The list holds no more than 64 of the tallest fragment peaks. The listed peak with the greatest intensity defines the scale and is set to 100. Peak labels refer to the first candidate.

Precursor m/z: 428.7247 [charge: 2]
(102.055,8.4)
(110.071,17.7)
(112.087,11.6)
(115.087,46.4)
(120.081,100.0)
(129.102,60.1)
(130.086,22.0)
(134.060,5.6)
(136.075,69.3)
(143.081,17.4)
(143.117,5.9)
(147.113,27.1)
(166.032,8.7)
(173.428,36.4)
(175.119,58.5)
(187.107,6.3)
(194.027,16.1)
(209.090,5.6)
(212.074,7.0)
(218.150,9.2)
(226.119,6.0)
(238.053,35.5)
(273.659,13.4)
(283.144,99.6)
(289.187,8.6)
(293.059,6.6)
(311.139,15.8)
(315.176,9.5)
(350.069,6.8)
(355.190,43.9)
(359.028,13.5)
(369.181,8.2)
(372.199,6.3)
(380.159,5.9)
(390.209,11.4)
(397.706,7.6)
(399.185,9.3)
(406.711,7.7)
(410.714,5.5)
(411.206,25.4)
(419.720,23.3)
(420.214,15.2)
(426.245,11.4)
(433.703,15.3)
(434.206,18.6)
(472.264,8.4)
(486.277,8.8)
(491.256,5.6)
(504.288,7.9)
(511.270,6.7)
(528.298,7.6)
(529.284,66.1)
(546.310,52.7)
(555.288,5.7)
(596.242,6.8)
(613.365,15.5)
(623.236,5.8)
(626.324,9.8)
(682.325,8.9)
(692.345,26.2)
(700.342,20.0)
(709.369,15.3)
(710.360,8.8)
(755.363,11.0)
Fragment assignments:
y1: 175.119
y5: 546.310
y5²⁺: 273.659
y6: 709.369
y6²⁺: 355.190
b2: 311.139
b6: 682.325
y4-NH3: 472.264
y5-H2O: 528.298
y5-NH3: 529.284
y6-NH3: 692.345
a2: 283.144
parent-H2O²⁺: 419.720
parent-NH3²⁺: 420.214
internal TGR: 315.176
internal GTGR: 372.199
immonium R-NH3: 112.087
immonium F: 120.081
immonium Y: 136.075
Best match: FYGTGRR
Match probability: 45%
Neutral mass: 855.435 Da

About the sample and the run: Sample details: material: cell lysate; treatment: vehicle (DMSO); time: 4 h. The peptides result from digestion with trypsin. Instrument used: Orbitrap Fusion.